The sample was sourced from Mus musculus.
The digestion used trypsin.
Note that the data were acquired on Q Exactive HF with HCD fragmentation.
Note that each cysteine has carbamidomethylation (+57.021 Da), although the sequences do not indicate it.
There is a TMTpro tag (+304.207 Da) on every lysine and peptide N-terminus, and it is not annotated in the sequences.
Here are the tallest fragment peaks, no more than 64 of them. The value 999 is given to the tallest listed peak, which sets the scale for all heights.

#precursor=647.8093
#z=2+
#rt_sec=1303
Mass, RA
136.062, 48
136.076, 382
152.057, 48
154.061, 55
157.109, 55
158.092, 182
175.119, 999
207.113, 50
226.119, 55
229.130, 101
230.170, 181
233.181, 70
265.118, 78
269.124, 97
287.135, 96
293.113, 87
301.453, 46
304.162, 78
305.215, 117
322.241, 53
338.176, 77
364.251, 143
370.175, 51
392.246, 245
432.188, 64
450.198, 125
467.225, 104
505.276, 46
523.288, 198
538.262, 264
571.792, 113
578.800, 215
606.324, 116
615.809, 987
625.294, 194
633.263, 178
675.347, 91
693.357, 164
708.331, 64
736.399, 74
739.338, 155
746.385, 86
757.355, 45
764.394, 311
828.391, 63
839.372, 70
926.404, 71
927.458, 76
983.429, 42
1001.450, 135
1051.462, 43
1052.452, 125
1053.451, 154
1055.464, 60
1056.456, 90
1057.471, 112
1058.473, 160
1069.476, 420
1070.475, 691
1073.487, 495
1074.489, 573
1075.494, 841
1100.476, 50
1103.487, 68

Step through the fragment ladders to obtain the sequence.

Converting the precursor at m/z 647.8093 (2+) to neutral mass gives 1293.604 Da.

y series, read from the C-terminus, starting from water plus a proton (19.018):
y1 175.119: +156.101 = R
y2 304.162: +129.043 = E
y3 467.225: +163.063 = Y
y4 538.262: +71.037 = A
y5 625.294: +87.032 = S
Difference between MH+ and the last y ion: 669.32 = an open gap

For the b series, read from the N-terminus and start from a proton (1.007):
b1 392.246: +391.239 = S with the terminal +304.21
b2 523.288: +131.042 = M
b4 757.355: +234.067 = a gap consistent with M(+15.99) + S
b5 828.391: +71.036 = A
What is left from the last b ion to MH+ less water: 448.21 = an open gap

Joining the ladders at b 523.288 and y 625.294: 147.04 = M(+15.99)

The matching peptide is SMM[+15.9949]SAYER; 1293.602 Da is its calculated mass.

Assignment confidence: 0.98
Peak labels: 136.076 imm Y | 157.109 y1-H2O | 158.092 y1-NH3 | 175.119 y1 | 287.135 y2-NH3 | 304.162 y2 | 305.215 cleaved tag | 364.251 a1 | 392.246 b1 | 450.198 y3-NH3 | 467.225 y3 | 505.276 b2-H2O | 523.288 b2 | 538.262 y4 | 606.324 b3-CH4SO | 615.809 parent-CH4SO++ | 625.294 y5 | 693.357 b4-CH4SO | 708.331 y6-CH4SO | 739.338 b4-H2O | 757.355 b4 | 764.394 b5-CH4SO | 828.391 b5 | 839.372 y7-CH4SO | 927.458 b6-CH4SO